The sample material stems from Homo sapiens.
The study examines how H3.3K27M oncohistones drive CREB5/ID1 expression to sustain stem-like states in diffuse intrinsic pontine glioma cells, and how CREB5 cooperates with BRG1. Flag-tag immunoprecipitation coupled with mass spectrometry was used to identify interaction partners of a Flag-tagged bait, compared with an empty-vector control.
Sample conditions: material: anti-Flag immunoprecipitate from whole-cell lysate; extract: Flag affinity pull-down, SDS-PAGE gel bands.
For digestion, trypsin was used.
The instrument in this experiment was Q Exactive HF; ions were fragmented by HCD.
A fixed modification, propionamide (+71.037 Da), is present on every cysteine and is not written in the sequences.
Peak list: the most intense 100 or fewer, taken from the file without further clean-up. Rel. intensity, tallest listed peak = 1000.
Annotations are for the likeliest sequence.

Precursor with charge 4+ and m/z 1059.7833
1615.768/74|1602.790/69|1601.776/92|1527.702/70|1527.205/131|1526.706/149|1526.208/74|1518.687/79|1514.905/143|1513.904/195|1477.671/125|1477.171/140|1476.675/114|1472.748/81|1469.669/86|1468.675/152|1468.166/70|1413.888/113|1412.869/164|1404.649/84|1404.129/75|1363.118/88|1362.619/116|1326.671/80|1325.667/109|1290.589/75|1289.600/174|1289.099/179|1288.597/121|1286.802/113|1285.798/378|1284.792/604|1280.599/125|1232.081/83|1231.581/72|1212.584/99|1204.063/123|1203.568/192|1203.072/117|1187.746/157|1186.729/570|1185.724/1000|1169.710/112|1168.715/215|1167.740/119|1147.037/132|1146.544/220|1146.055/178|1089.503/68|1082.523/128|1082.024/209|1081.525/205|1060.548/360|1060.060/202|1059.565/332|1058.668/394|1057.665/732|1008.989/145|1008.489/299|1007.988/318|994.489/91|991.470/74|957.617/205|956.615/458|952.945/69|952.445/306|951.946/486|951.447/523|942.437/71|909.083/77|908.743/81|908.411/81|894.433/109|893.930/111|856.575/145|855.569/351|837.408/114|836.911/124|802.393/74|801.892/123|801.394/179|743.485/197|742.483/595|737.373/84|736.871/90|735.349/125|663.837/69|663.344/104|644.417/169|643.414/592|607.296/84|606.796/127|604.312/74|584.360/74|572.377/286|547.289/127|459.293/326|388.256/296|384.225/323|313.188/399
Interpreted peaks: 313.188: b3, 384.225: b4, 388.256: y4, 459.293: y5, 547.289: b5, 572.377: y6, 584.360: y12-H2O 2+, 604.312: b6, 606.796: b11 2+, 607.296: b11 2+ isotope, 643.414: y7, 644.417: y7 isotope, 663.344: b12 2+, 735.349: b7, 736.871: b13 2+, 737.373: b13 2+ isotope, 742.483: y8, 743.485: y8 isotope, 801.394: b14 2+, 801.892: b14 2+ isotope, 802.393: b14 2+ 2nd isotope, 836.911: b15 2+, 837.408: b15 2+ isotope, 855.569: y9, 856.575: y9 isotope, 893.930: b16 2+, 894.433: b16 2+ isotope, 908.411: b24 3+, 908.743: b24 3+ isotope, 909.083: b24 3+ 2nd isotope, 942.437: b17-H2O 2+, 951.447: b17 2+, 951.946: b17 2+ isotope, 952.445: b17 2+ 2nd isotope, 952.945: b17 2+ 3rd isotope, 956.615: y10, 957.617: y10 isotope, 1007.988: b18 2+, 1008.489: b18 2+ isotope, 1008.989: b18 2+ 2nd isotope, 1057.665: y11, 1058.668: y11 isotope, 1081.525: b19 2+, 1082.024: b19 2+ isotope, 1082.523: b19 2+ 2nd isotope, 1146.055: b20 2+, 1185.724: y12, 1186.729: y12 isotope, 1203.072: b21 2+, 1203.568: b21 2+ isotope, 1204.063: b21 2+ 2nd isotope, 1212.584: b11, 1231.581: b22 2+, 1232.081: b22 2+ isotope, 1284.792: y13, 1285.798: y13 isotope, 1286.802: y13 2nd isotope, 1288.597: b23 2+, 1289.099: b23 2+ isotope, 1289.600: b23 2+ 2nd isotope, 1325.667: b12, 1326.671: b12 isotope, 1404.129: b25-NH3 2+, 1468.166: b26-NH3 2+, 1468.675: b26-NH3 2+ isotope, 1472.748: b13, 1476.675: b26 2+, 1477.171: b26 2+ isotope, 1477.671: b26 2+ 2nd isotope, 1513.904: y15, 1514.905: y15 isotope, 1526.208: b27 2+, 1526.706: b27 2+ isotope, 1527.205: b27 2+ 2nd isotope, 1527.702: b27 2+ 3rd isotope, 1601.776: b14, 1602.790: b14 isotope
Assignment: AIQAYGMKPHDIFEANDLFENGNM[Oxidation]TQVQTTLVALAGLAK (firm, 99%)
Mods: oxidation on M24; Formula: C187H295N49O59S2; Monoisotopic mass: 4235.1031 Da; Explained intensity: 84%; Bonds covered: 29 of 38; From protein: Calponin-3 (CNN3, Q15417); Protein positions: 92-130; Taxon: Homo sapiens; Measured neutral mass: 4235.104 Da